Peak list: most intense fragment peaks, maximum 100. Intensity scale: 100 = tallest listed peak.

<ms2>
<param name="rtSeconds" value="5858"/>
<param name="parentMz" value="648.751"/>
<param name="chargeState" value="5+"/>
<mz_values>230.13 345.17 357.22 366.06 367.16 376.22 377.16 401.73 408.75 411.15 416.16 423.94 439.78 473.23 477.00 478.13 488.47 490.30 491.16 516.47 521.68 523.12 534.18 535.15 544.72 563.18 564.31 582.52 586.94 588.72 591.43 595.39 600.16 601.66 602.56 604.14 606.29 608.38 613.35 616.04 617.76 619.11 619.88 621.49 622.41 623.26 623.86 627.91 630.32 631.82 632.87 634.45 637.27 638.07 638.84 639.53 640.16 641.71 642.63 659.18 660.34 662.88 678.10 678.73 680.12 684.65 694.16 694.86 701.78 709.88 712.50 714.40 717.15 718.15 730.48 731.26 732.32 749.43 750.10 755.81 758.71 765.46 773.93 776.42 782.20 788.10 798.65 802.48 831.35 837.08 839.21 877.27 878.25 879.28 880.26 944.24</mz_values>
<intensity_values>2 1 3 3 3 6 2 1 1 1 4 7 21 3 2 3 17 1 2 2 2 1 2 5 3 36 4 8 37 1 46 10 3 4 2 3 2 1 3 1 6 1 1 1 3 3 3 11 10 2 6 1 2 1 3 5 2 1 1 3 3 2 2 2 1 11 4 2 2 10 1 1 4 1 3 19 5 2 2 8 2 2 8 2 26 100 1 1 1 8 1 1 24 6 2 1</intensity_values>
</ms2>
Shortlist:
1. (tmt)-DVSSLFPDVVNC(cam)MQTDNLELK(tmt)K(tmt) - high
Modified residues: a TMT 6/10/11-plex tag on the N-terminus, carbamidomethylation on C12, a TMT 6/10/11-plex tag on K21 and a TMT 6/10/11-plex tag on K22; Molecular formula: C133[13C]12H238N31[15N]3O44S2; Intensity explained: 47%; Source protein: AP-2 complex subunit beta (Ap2b1, Q9DBG3); Protein positions: 46-67; Order not fixed by the main ion series: D1-L5, D8-V9, V10-M13, T15-K21
Peak identities:
mz,ion
376.22,y1
377.16,y1 13C
416.16,a2
439.78,b6++
488.47,y4++ or b7++
595.39,b9++
600.16,b4-H2O
684.65,y13+++
709.88,y8++
731.26,b5
732.32,b5 13C
755.81,y15+++
773.93,y9++
782.20,b12++ or y16-H2O+++
788.10,y16+++
878.25,b6
879.28,b6 13C

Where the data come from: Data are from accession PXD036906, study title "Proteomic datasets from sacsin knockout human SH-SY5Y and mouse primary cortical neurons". In terms of species, the sample is from Mus musculus. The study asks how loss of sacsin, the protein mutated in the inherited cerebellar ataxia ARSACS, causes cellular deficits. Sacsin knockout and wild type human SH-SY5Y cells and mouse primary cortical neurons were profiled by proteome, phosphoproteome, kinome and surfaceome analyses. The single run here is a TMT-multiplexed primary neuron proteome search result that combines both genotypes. The proteins underwent trypsin digestion. Fragmentation used: CID. Low-resolution MS/MS; allow 0.5 m/z on fragment masses.